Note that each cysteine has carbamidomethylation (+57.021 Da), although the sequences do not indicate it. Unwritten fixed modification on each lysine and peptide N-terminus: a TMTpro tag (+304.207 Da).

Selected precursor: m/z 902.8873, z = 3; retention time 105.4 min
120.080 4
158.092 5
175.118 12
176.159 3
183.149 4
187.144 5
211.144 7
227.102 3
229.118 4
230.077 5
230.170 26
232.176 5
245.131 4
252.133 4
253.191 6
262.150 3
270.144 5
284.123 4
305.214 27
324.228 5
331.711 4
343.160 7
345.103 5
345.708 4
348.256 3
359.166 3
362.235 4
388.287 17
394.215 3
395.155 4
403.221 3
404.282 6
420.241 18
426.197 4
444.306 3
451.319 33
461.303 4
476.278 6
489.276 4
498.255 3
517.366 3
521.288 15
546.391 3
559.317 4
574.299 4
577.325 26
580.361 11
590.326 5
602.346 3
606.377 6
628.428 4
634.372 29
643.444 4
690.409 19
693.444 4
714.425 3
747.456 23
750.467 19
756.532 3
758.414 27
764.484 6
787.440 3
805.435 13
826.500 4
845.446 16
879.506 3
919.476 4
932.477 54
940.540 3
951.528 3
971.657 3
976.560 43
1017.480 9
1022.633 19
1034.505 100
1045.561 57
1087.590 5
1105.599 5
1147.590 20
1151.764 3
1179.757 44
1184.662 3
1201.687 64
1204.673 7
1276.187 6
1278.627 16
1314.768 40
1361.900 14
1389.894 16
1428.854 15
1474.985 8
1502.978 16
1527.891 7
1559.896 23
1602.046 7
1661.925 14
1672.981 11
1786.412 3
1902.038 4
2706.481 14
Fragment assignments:
| m/z | ion |
|---|---|
| 451.319 | y1 +K |
| 580.361 | y2 +E |
| 693.444 | y3 +L |
| 750.467 | y4 +G |
| 879.506 | y5 +E |
| 976.560 | y6 +P |
| 1105.599 | y7 +E |
| 1204.673 | y8 +V |
| 1527.891 | y11 +PLL |
| 420.241 | b1 +D |
| 521.288 | b2 +T |
| 634.372 | b3 +I |
| 747.456 | b4 +I |
| 1179.757 | b5 +K |
| 1389.894 | b7 +PL |
| 1502.978 | b8 +L |
| 1602.046 | b9 +V |
| 1087.590 | y7-H2O |
| 606.377 | a3 |
| 1151.764 | a5 |
| 1361.900 | a7 |
| 1474.985 | a8 |
| 284.123 | internal PEG |
| 324.228 | internal PLL |
| 643.444 | internal IKP |
| 756.532 | internal IIKP |
| 305.214 | cleaved tag |
Call: DTIIKPLLVEPEGLEK
Confidence: 99%
Modifications: only the fixed ones
Molecular formula: C106[13C]21H215N21[15N]6O35
Theoretical neutral mass: 2705.6401 Da
Precursor mass error: +0.0 ppm
Bond coverage: 14 of 15
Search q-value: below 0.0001
Source protein: Alpha-2-macroglobulin (A2M, Q7SIH1)
Position in protein: 898-913
Order taken from the database: P6-L7

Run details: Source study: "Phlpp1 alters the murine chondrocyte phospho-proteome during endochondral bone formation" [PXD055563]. The specimen is from Mus musculus. The sample: material: chondrocytes; extract: total protein (unenriched); fraction: 09. The peptides result from digestion with trypsin. Acquired on Orbitrap Fusion Lumos.